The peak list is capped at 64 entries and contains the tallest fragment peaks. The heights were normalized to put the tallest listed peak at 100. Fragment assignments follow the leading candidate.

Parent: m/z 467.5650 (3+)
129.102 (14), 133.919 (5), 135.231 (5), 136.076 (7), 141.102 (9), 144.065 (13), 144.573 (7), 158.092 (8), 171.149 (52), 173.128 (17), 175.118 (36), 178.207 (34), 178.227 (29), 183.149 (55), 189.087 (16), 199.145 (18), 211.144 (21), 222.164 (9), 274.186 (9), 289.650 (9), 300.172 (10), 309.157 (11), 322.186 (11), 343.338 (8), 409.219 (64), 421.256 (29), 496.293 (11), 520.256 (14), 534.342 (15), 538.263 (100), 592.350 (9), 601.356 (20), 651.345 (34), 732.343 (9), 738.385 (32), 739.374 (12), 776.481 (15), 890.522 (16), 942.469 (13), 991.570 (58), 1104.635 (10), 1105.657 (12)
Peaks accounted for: y1 +R at 175.118, y2 +F at 322.186, y3 +S at 409.219, y4 +E at 538.263, y5 +L at 651.345, y6 +S at 738.385, y8 +GF at 942.469, y1-NH3 at 158.092, y4-H2O at 520.256, b6-H2O at 732.343, a2 at 189.087
Top candidate: DTK(gg)GFSLESFR
Assignment confidence: near certain, 99%
Modifications: a diglycine remnant of ubiquitin on K3; Share of listed intensity explained: 38%; Bonds covered: 7 of 10; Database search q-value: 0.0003; From protein: Kinetochore-associated protein DSN1 homolog (DSN1, Q9H410); Species: Homo sapiens; Precursor neutral mass: 1399.673 Da

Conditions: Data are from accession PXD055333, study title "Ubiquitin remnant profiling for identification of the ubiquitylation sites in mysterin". The specimen is from Homo sapiens. Conditions of this sample: strain: HEK293T; material: cells; genotype: mysterin ATPase mutant (K2426A/K2775A) overexpression; extract: K-ε-GG ubiquitin remnant peptide enrichment. Digestion enzyme: trypsin. Instrument used: Orbitrap Fusion Lumos. Fragmentation used: HCD.